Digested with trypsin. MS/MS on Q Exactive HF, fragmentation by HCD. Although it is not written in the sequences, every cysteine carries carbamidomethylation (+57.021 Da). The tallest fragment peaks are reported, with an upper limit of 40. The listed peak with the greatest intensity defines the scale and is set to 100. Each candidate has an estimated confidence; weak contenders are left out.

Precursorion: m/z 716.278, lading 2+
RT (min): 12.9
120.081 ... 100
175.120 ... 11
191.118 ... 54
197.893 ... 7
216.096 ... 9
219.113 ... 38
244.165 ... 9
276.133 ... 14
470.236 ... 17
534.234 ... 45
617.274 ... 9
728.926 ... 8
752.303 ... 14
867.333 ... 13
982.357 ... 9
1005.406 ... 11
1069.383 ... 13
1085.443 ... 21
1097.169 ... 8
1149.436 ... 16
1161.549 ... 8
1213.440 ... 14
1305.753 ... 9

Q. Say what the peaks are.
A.
175.120 y1
534.234 y4
752.303 y6
867.333 y7
982.357 y8
1069.383 y9
1213.440 y11
219.113 b2
276.133 b3
470.236 y4-CH4SO
191.118 a2
216.096 int. AGS
120.081 imm F

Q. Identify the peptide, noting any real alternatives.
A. FAGSSDDAM[Oxidation]PM[Oxidation]DR
Conf.: 99%
Close rivals: none found

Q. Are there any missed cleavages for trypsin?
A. None were missed.